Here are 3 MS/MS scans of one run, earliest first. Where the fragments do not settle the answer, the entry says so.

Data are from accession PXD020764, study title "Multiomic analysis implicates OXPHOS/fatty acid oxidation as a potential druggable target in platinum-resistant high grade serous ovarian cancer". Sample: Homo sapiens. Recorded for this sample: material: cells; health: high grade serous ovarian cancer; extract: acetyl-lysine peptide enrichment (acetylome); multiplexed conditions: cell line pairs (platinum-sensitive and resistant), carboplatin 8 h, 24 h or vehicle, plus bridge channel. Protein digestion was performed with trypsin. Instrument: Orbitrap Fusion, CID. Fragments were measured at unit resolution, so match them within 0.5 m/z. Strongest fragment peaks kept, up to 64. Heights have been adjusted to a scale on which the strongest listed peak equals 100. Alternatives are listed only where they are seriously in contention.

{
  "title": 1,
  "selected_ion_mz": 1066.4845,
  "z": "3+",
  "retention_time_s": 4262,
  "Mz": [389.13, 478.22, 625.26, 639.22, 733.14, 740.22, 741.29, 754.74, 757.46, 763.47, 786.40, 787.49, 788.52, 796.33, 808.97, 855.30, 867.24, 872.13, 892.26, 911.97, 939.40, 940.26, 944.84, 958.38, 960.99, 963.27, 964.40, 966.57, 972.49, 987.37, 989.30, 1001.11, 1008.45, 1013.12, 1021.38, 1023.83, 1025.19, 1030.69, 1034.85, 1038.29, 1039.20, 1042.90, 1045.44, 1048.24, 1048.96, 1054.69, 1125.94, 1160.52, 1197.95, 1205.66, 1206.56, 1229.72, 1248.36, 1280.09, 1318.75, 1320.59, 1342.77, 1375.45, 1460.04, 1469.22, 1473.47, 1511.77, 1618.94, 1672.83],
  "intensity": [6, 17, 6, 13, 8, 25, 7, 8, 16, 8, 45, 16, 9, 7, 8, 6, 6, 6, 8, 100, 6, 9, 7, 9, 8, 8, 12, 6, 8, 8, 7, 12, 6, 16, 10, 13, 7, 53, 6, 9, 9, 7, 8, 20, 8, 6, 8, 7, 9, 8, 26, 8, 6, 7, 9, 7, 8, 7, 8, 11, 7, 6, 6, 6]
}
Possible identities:
1) [TMT6plex]-QPAIM[Oxidation]PGQSYGLEDGSC[Carbamidomethyl]SYK[Acetyl]DFSESR isolated at M+1 (fairly confident)
2) [TMT6plex]-QPAIM[Oxidation]PGQ[Deamidated]SYGLEDGSC[Carbamidomethyl]SYK[Acetyl]DFSESR (doubtful)
Protein's organism: Homo sapiens | Stretches of unproven order: Q1-I4, P6-S9, L12-S16, S18-K20, S23-S25
Peak annotations (top candidate): y(4) = 478.22, y(5) = 625.26, y(6) = 740.22, y(9) = 1160.52, y(10) = 1320.59, y(17)++ = 1021.38, b(4) = 639.22, b(5) = 786.40, b(10) = 1318.75, b(11) = 1375.45, b(25)++ = 1511.77, y(7)-H2O = 892.26, b(7) or y(16)++ = 940.26, y(6) M+1 = 741.29, b(5) M+1 = 787.49

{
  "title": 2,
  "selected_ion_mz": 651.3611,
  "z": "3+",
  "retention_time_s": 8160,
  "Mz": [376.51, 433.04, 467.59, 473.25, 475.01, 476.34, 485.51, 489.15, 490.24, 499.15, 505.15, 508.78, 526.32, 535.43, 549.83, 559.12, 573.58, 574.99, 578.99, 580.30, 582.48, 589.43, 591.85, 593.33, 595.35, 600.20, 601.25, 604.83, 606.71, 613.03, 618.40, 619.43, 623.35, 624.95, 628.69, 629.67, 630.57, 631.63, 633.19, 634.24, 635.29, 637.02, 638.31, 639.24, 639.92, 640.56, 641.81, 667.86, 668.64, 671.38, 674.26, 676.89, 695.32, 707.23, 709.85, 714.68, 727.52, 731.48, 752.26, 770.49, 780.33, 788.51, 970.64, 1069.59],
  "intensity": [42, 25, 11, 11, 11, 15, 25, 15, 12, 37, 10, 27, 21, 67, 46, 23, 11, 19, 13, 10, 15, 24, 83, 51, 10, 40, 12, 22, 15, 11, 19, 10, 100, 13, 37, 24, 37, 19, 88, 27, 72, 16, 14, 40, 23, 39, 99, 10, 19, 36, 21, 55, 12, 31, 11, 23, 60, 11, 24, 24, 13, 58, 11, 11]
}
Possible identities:
1) [TMT6plex]-SDFYDIVLVATPLNR (fairly confident)
Stretches of unproven order: S1-F3, Y4-V7, P12-R15
Peak annotations: y(4) = 499.15, y(5) = 600.20, y(6) = 671.38, y(7) = 770.49, b(3) = 578.99, b(7) = 1069.59, b(7)++ = 535.43, b(8)++ = 591.85, b(9)++ = 641.81, b(10)++ = 676.89, b(11)++ = 727.52, b(7)-H2O++ = 526.32, y(5) M+1 = 601.25

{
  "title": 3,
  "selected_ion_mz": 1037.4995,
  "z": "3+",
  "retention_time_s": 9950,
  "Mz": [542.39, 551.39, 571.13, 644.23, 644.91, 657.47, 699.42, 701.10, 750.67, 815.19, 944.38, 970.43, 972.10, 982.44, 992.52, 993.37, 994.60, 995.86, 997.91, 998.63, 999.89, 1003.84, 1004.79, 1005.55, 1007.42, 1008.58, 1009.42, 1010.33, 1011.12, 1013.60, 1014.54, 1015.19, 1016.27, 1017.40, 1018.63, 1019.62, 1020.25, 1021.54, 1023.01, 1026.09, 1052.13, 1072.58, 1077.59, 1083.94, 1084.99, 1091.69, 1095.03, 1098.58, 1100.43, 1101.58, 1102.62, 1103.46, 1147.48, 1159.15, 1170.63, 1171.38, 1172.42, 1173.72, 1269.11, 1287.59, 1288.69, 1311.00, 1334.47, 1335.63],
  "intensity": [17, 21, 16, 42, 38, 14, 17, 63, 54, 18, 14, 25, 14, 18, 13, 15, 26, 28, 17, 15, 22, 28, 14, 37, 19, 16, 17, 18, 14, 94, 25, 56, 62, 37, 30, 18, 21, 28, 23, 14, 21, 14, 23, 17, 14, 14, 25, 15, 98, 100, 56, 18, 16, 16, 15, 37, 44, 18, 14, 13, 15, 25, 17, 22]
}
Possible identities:
1) [TMT6plex]-EVIQSDSLWLVEFYAPWC[Carbamidomethyl]GHC[Carbamidomethyl]QR isolated at M+1 (leaning)
Peak annotations: y(5) = 657.47, y(8) = 1100.43, y(9) = 1171.38, y(10) = 1334.47, b(4) = 699.42, b(8) = 1101.58, b(9) = 1287.59, b(11)++ = 750.67, b(12)++ = 815.19, b(7)-H2O or b(14)++ = 970.43, b(8) M+1 = 1102.62